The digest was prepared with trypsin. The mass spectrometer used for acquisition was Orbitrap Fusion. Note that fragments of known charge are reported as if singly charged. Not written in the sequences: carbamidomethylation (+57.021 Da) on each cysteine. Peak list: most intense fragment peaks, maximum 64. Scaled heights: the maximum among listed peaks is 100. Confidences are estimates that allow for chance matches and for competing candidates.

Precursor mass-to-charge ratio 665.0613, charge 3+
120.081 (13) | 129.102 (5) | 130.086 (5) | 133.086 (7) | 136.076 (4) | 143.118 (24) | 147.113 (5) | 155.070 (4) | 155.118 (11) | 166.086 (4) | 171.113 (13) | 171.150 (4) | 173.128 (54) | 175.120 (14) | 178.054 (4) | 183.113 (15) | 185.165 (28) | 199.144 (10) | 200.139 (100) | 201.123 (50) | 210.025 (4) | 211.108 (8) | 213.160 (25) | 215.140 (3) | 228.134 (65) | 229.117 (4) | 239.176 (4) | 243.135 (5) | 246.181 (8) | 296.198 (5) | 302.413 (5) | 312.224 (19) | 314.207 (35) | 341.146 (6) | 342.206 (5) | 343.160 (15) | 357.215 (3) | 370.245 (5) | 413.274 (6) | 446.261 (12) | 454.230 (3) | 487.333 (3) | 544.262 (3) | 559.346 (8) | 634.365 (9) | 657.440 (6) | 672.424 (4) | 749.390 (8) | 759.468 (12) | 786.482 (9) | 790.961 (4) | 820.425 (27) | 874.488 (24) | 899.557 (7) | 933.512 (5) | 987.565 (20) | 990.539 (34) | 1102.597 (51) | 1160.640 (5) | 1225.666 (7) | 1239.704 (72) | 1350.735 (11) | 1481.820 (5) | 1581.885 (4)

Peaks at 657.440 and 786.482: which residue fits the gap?
The two peaks differ by 129.042; this matches glutamate (E), residue mass 129.043.

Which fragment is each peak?
y1	175.120
y4	487.333
y6	657.440
y7	786.482
y8	899.557
y11	1239.704
y13	1481.820
y14++	790.961
b2	201.123
b3	314.207
b4	413.274
y3-NH3++	200.139
y12-H2O	1350.735
b2-H2O	183.113
b3-H2O	296.198
a2	173.128
internal GL-CO	143.118
internal GL	171.113
internal VV-CO	171.150
internal LV-CO	185.165
internal VV	199.144
internal LV	213.160
internal IE-CO	215.140
internal IE	243.135
internal PDQ	341.146
internal PDQL	454.230

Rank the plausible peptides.
SILVVIEPDQLEGLALKR, probability 99%